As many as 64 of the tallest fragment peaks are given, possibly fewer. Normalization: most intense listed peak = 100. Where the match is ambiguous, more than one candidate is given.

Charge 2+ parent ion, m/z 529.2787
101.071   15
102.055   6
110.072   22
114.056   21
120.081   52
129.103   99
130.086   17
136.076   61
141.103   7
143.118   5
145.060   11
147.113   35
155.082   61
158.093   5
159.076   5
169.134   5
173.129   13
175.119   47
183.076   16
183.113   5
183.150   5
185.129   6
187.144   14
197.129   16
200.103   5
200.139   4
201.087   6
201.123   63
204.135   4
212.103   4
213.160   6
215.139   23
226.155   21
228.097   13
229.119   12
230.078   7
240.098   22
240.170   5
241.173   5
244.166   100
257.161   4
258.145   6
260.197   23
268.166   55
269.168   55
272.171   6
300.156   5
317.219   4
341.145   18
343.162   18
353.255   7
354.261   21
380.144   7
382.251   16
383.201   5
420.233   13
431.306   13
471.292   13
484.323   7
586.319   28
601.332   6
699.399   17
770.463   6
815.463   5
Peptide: [+42.0106]-ASGTLDNLPK, 99%
Modifications: acetylation on the N-terminus | Chemical formula: C45H76N12O17 | Explained intensity: 37% | Bonds covered: 7 of 9 | From protein: Phosphotransferase (emp-1, V5IP39) | Protein positions: 2-11 | Species: Neurospora crassa
Annotated peaks: 114.056 = b1, 129.103 = y1-H2O, 130.086 = y1-NH3, 147.113 = y1, 183.076 = b2-H2O, 201.087 = b2, 226.155 = y2-H2O, 240.098 = b3-H2O, 244.166 = y2, 341.145 = b4-H2O, 343.162 = int LDN, 420.233 = y8-H2O^2, 471.292 = y4, 586.319 = y5, 699.399 = y6

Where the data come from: The origin of the sample is Neurospora crassa. Conditions of this sample: strain: FGSC 2489; genotype: wild type; medium: Vogel's salts, pre-grown on 2% sucrose; treatment: D-galacturonic acid + L-rhamnose; dose: 1 mM each; time: 2 minute. Cleavage enzyme: trypsin. Run on Q Exactive.